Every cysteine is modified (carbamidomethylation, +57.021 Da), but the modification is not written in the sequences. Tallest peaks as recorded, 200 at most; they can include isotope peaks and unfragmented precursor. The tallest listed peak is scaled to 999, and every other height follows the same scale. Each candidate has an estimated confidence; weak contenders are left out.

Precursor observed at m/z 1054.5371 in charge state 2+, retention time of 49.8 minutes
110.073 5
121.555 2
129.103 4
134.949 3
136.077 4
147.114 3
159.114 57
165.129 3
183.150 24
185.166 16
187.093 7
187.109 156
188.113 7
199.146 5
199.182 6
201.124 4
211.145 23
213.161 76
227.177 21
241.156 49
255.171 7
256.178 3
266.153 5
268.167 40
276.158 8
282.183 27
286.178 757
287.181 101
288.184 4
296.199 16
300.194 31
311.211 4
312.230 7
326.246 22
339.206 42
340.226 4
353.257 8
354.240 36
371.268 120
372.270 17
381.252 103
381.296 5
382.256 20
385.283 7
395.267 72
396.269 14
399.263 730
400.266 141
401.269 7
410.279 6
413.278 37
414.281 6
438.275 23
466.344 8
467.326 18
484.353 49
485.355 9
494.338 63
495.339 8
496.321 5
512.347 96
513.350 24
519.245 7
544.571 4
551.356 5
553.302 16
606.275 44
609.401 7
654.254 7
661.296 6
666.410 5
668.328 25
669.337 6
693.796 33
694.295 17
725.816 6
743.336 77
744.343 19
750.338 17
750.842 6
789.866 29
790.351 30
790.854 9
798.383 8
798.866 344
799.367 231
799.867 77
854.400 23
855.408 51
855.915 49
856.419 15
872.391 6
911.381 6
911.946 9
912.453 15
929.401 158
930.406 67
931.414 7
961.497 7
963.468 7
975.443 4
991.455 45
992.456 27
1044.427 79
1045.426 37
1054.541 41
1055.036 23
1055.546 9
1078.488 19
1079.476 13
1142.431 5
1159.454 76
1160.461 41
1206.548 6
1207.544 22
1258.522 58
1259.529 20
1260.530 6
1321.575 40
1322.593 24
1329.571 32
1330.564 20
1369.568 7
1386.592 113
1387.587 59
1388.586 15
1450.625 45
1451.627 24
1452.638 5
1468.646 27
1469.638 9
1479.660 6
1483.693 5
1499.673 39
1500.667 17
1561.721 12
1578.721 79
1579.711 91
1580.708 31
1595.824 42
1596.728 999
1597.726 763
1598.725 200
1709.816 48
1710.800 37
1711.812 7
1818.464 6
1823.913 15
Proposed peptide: SVVLIPLGAVDDGEHSQ(+0.98)NEK
How sure: moderate, 75%
Competing matches: SVVLIPLGAVDDGEHSQN(+0.98)EK, very low, 25%
Protein: Beta-Ala-His dipeptidase (CNDP1, Q96KN2)
Assignments, assuming the first: 1596.728 [y15], 1597.726 [y15 isotope], 286.178 [b3], 399.263 [b4], 798.866 [y15++], 799.367 [y15++ isotope], 1598.725 [y15 2nd isotope], 929.401 [y8], 187.109 [b2], 400.266 [b4 isotope], 371.268 [a4], 1386.592 [y13], 381.252 [b4-H2O], 287.181 [b3 isotope], 512.347 [b5], 1579.711 [y15-NH3], 1578.721 [y15-H2O], 1044.427 [y9], 743.336 [y6], 799.867 [y15++ 2nd isotope], 213.161 [internal VL], 1159.454 [y10], 930.406 [y8 isotope], 494.338 [b5-H2O], 1387.587 [y13 isotope], 1258.522 [y11], 159.114 [a2], 855.408 [y16++], 484.353 [a5], 855.915 [y16++ isotope], 1709.816 [y16], 606.275 [y5], 339.206 [internal PLGA], 1054.541 [precursor++], 1160.461 [y10 isotope], 268.167 [b3-H2O], 1499.673 [y14], 1045.426 [y9 isotope], 693.796 [y13++], 1329.571 [y12], 1580.708 [y15-NH3 isotope], 790.351 [y15-NH3++], 789.866 [y15-H2O++], 513.350 [b5 isotope], 183.150 [internal IP-CO], 1055.036 [precursor++ isotope], 438.275 [internal PLGAV], 211.145 [internal IP], 326.246 [internal VLI], 227.177 [internal LI], 382.256 [b4-H2O isotope], 1330.564 [y12 isotope], 1259.529 [y11 isotope], 744.343 [y6 isotope], 750.338 [y14++], 694.295 [y13++ isotope], 1500.667 [y14 isotope], 372.270 [a4 isotope], 553.302 [internal PLGAVD], 185.166 [internal VL-CO], 1388.586 [y13 2nd isotope], 856.419 [y16++ 2nd isotope], 912.453 [y17++ isotope], 790.854 [y15-NH3++ isotope], 1055.546 [precursor++ 2nd isotope], 911.946 [y17++], 485.355 [a5 isotope], 495.339 [b5-H2O isotope], 276.158 [y2], 931.414 [y8 2nd isotope], 188.113 [b2 isotope], 312.230 [internal VVL], 519.245 [y4], 401.269 [b4 2nd isotope], 609.401 [b6], 1369.568 [y13-NH3], 750.842 [y14++ isotope], 1260.530 [y11 2nd isotope], 199.182 [internal LI-CO], 1142.431 [y10-NH3], 199.146 [internal VV], 110.073 [imm(H)], 288.184 [b3 2nd isotope], 129.103 [y1-H2O], 147.114 [y1]

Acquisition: This one is from Homo sapiens. The protein sample was treated with trypsin for digestion. The method of fragmentation was HCD.